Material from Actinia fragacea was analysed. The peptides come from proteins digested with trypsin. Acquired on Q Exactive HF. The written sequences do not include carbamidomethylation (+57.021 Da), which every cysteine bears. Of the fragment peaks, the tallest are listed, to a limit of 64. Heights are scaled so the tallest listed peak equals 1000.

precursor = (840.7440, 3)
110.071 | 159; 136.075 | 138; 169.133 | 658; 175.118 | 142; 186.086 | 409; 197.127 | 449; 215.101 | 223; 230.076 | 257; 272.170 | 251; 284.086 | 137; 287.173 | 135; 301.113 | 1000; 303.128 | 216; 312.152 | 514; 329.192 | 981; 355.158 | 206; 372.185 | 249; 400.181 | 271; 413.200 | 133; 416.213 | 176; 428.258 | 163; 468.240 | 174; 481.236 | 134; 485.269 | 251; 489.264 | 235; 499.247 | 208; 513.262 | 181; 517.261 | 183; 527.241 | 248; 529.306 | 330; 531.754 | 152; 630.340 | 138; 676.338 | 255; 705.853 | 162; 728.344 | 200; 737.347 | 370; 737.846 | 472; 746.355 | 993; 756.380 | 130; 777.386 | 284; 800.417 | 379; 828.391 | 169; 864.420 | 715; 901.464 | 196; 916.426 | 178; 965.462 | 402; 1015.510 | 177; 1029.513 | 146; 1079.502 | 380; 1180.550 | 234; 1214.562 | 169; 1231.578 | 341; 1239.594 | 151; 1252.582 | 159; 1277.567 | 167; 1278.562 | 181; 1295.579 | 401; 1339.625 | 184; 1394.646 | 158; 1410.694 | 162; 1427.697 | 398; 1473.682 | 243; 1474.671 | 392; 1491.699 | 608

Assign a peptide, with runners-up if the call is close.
{"GQDVLTTSGGIPVDTNTSTM[Oxidation]TVGPR": 0.99}

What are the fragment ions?
169.13 -> internal PV-28, 175.12 -> y1, 186.09 -> b2, 197.13 -> internal PV, 215.10 -> internal DV, 272.17 -> y2, 284.09 -> b3-17, 301.11 -> b3, 303.13 -> internal NTS, 312.15 -> internal PVD, 329.19 -> y3, 372.19 -> a4, 400.18 -> b4, 413.20 -> internal PVDT, 428.26 -> y4, 485.27 -> a5, 513.26 -> b5, 527.24 -> internal PVDTN, 529.31 -> y5, 676.34 -> y6, 737.35 -> y14-18^2, 737.85 -> y14-17^2, 746.36 -> y14^2, 777.39 -> y7, 800.42 -> y8-64, 864.42 -> y8, 901.46 -> y9-64, 916.43 -> b10, 965.46 -> y9, 1015.51 -> y10-64, 1029.51 -> b11, 1079.50 -> y10, 1180.55 -> y11, 1231.58 -> y12-64, 1277.57 -> y12-18, 1278.56 -> y12-17, 1295.58 -> y12, 1394.65 -> y13, 1427.70 -> y14-64, 1473.68 -> y14-18, 1474.67 -> y14-17, 1491.70 -> y14